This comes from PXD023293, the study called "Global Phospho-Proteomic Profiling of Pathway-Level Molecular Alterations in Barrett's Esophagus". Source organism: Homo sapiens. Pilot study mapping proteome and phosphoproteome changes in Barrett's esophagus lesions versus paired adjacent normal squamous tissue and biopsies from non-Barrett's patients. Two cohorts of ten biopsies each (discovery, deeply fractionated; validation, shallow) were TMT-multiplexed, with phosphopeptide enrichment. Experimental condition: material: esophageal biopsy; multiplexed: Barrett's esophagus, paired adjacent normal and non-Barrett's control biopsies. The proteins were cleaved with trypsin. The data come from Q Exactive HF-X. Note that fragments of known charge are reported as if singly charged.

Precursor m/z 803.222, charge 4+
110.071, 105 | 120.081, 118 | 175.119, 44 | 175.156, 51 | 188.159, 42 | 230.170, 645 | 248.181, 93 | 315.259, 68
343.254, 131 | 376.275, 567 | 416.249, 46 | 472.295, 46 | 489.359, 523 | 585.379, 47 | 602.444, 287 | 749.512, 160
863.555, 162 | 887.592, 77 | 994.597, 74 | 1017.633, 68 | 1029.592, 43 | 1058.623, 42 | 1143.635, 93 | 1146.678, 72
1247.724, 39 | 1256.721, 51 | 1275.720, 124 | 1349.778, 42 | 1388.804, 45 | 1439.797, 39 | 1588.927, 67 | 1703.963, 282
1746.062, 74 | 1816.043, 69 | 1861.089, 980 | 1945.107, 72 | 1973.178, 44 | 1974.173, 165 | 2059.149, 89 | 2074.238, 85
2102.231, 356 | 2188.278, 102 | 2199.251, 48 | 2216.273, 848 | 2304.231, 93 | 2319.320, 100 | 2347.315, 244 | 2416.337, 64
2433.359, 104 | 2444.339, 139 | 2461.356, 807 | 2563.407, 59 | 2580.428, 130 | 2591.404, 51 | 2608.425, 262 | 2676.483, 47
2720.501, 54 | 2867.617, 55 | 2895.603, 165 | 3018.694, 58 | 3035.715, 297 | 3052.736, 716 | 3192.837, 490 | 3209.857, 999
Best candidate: (+229.16)-LTSK(+229.16)EEELK(+229.16)DIQNMNFLLK(+229.16) [99%]
Chemical formula: C133[13C]16H249N29[15N]4O41S
Backbone bonds with an ion: 15 of 18
Neutral mass: 3208.859 Da
Stretches of unproven order: T2-E5
What each peak is: 3209.857 -> prec+ | 1861.089 -> b10+ | 2216.273 -> b13+ | 2461.356 -> b15+ | 230.170 -> tag ion | 376.275 -> y1+ | 489.359 -> y2+ | 2102.231 -> b12+ | 602.444 -> y3+ | 2608.425 -> b16+ | 2347.315 -> b14+ | 1974.173 -> b11+ | 863.555 -> y5+ | 749.512 -> y4+ | 2444.339 -> b15-NH3+ | 343.254 -> b1+ | 2580.428 -> a16+ | 1275.720 -> b7+ | 120.081 -> immonium F | 2433.359 -> a15+ | 2188.278 -> a13+ | 2319.320 -> a14+ | 2074.238 -> a12+ | 1746.062 -> b9+ | 994.597 -> y6+ | 1146.678 -> b6+ | 315.259 -> a1+ | 1017.633 -> b5+ | 2867.617 -> y18+ | 2591.404 -> b16-NH3+ | 2199.251 -> b13-NH3+ | 1388.804 -> b8+ | 1349.778 -> y9+ | 1247.724 -> a7+